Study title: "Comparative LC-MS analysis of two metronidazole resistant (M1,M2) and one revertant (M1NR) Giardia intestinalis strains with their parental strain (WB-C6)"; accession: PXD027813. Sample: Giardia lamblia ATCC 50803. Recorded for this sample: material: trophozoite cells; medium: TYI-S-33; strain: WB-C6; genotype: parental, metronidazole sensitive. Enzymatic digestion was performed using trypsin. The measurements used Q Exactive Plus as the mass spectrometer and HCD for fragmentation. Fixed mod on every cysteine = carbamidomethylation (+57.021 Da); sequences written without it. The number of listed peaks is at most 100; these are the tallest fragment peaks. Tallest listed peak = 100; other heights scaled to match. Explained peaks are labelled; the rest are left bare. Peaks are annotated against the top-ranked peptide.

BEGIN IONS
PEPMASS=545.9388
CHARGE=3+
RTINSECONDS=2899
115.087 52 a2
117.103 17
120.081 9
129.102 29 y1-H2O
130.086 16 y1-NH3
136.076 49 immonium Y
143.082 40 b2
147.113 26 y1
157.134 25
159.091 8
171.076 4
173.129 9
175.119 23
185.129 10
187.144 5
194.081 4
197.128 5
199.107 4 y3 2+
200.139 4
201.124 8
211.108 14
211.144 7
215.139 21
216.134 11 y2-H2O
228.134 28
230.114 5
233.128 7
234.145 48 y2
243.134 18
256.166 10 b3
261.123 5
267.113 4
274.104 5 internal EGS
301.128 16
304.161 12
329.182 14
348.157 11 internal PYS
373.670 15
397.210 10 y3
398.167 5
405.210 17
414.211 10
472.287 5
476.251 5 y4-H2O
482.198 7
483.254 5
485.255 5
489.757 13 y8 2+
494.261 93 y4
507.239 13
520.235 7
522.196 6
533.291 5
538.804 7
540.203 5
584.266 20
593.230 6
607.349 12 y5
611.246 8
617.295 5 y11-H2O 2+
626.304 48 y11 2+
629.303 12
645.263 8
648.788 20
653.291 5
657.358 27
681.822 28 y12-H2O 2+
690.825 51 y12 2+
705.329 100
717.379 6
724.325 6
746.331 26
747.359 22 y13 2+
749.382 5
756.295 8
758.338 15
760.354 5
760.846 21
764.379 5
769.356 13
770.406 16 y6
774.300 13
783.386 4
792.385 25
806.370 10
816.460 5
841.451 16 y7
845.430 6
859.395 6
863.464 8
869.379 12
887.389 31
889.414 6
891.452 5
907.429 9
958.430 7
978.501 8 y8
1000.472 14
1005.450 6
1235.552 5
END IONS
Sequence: AAIEGSEHAYIPYSK
Confidence: almost certain, 99%
Runners-up: -
Molecular formula: C74H110N18O24
Calculated monoisotopic mass: 1634.7940 Da
Precursor error: +0.3 ppm
Explained intensity: 42%
Bonds covered: 11 of 14
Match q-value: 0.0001
Organism: Giardia intestinalis
Order taken from the database: G5-E7